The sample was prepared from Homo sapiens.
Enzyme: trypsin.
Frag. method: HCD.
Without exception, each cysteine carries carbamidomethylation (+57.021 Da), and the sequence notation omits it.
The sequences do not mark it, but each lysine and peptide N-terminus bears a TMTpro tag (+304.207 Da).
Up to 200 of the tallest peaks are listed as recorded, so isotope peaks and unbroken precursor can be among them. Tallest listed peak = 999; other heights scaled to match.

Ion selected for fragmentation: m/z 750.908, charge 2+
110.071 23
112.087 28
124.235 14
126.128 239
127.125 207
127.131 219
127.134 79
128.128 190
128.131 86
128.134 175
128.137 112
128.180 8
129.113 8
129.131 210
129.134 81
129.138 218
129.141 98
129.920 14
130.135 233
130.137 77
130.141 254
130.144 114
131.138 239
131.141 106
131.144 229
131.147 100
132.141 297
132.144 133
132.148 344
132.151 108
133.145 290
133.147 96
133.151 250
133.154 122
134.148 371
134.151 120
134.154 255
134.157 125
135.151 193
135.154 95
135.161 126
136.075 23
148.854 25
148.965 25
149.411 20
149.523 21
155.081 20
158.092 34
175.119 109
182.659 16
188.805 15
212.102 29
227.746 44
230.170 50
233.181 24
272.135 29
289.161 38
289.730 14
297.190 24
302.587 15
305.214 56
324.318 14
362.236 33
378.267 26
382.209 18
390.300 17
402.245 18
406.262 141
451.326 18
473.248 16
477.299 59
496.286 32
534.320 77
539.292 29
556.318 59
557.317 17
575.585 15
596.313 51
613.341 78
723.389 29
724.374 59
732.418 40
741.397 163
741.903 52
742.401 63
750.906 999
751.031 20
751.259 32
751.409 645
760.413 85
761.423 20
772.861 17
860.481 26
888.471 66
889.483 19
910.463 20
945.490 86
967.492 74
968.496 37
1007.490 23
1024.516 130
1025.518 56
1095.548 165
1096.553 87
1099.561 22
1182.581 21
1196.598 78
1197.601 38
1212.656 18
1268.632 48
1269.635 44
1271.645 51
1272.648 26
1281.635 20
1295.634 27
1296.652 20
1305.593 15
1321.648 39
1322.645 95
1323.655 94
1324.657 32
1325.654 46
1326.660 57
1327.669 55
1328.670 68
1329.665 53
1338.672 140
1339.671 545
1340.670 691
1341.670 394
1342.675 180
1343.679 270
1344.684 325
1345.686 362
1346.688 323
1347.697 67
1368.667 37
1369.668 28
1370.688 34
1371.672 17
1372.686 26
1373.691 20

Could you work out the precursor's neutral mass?
1499.801 Da. Working: subtract the proton mass 1.00728 from the m/z, then multiply by 2.

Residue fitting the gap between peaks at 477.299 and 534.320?
The two peaks differ by 57.021; this matches glycine (G), residue mass 57.021.

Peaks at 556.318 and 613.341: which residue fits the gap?
A gap of 57.023 fits glycine (G), residue mass 57.021.

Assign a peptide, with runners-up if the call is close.
TAGPEQGPGLGGR (confidence 99%)

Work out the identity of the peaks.
  112.09 Imm-R-NH3
  126.13 reporter ion
  127.13 reporter ion
  127.13 reporter ion
  127.13 reporter ion
  128.13 reporter ion
  128.13 reporter ion
  128.13 reporter ion
  128.14 reporter ion
  129.11 Imm-R
  129.13 reporter ion
  129.13 reporter ion
  129.14 reporter ion
  129.14 reporter ion
  130.14 reporter ion
  130.14 reporter ion
  130.14 reporter ion
  130.14 reporter ion
  131.14 reporter ion
  131.14 reporter ion
  131.14 reporter ion
  131.15 reporter ion
  132.14 reporter ion
  132.14 reporter ion
  132.15 reporter ion
  132.15 reporter ion
  133.15 reporter ion
  133.15 reporter ion
  133.15 reporter ion
  133.15 reporter ion
  134.15 reporter ion
  134.15 reporter ion
  134.15 reporter ion
  134.16 reporter ion
  135.15 reporter ion
  135.15 reporter ion
  135.16 reporter ion
  158.09 y1-NH3
  175.12 y1
  212.10 int GPG
  272.14 y3-NH3
  289.16 y3
  305.21 intact tag
  378.27 a1
  382.21 int PGLGG
  402.25 y4
  406.26 b1
  477.30 b2
  534.32 b3
  539.29 y6-NH3
  556.32 y6
  557.32 y6 M+1
  596.31 y7-NH3
  613.34 y7
  724.37 y8-NH3
  732.42 a5
  741.40 y8
  742.40 y8 M+1
  750.91 prec²⁺
  751.41 prec²⁺ M+1
  760.41 b5
  761.42 b5 M+1
  860.48 a6
  888.47 b6
  945.49 b7
  967.49 y10
  968.50 y10 M+1
  1007.49 y11-NH3
  1024.52 y11
  1025.52 y11 M+1
  1095.55 y12
  1096.55 y12 M+1
  1099.56 b9
  1212.66 b10